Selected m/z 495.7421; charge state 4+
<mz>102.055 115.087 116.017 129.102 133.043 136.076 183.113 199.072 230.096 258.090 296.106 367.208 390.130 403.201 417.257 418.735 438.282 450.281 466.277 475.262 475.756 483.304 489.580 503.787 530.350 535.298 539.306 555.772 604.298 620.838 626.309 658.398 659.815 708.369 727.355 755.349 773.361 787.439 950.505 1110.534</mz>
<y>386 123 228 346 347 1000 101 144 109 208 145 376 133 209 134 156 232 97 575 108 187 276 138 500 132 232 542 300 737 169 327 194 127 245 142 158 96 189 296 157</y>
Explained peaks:
- a1, 102.055
- y1-18, 129.102
- imm C(cam), 133.043
- imm Y, 136.076
- int PC[Carbamidomethyl]-28, 230.096
- int PC[Carbamidomethyl], 258.090
- b3-18, 367.208
- y9(3+), 403.201
- y3, 417.257
- b4-18, 466.277
- y7(2+), 475.756
- y8(2+), 555.772
- y9(2+), 604.298
- b5-18, 626.309
- y5, 658.398
- y10-18(2+), 659.815
- b6-18, 755.349
- b6, 773.361
- y6, 787.439
- y7, 950.505
- y8, 1110.534
Match: EVRVC[Carbamidomethyl]EPC[Carbamidomethyl]YEQLNRK (near certain)
Modified residues: carbamidomethylation on C5 and carbamidomethylation on C8
Error: +2.0 ppm
Explained intensity: 63%
Source protein: Hepatocyte growth factor-regulated tyrosine kinase substrate (HGS, O14964)
Position in protein: 208-222
Protein's organism: Homo sapiens
Residues the ladder does not order: E1-E6, Q11-L12, N13-K15

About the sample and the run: The sample derives from Homo sapiens. The sample: method: Q Exactive, LC-MS/MS. Peptides were produced with trypsin as the protease. The method of fragmentation was HCD.